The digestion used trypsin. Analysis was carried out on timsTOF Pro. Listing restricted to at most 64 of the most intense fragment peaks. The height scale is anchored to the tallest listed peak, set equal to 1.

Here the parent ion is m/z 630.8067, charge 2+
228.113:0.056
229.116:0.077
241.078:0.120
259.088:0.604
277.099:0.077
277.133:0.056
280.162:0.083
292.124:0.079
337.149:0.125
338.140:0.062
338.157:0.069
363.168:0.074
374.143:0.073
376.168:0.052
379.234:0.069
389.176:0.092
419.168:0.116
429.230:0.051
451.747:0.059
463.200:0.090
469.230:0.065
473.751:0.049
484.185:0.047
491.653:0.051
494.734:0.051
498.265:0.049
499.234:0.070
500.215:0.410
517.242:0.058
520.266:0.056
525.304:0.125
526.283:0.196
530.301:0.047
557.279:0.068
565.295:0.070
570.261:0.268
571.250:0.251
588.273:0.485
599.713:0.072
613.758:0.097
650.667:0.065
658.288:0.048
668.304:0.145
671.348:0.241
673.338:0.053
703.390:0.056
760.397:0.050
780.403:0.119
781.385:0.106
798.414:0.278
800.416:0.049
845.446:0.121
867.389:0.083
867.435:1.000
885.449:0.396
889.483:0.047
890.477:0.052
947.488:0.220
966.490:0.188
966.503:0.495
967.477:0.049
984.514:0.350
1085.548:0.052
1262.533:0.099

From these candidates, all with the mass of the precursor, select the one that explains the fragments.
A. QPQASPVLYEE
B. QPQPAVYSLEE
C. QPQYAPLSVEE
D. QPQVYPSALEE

Answer: C
b and y ions matched: 2 for A, 2 for B, 9 for C and 2 for D.

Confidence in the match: very strong, 99%
Marked peaks: b8-18 = 867.435; y2-18 = 259.088; b9-18 = 966.503; b5 = 588.273; b4-17 = 500.215; b8 = 885.449; b9 = 984.514; b7 = 798.414; b5-18 = 570.261; b5-17 = 571.250; internal-PLSVE = 526.283; b6-17 = 668.304; b3-17 = 337.149; b7-18 = 780.403; b7-17 = 781.385; y4 = 463.200; internal-VE = 229.116; y2 = 277.099; b4-18 = 499.234; b4 = 517.242; y6 = 673.338; y3 = 376.168; internal-LSVE = 429.230; b9-17 = 967.477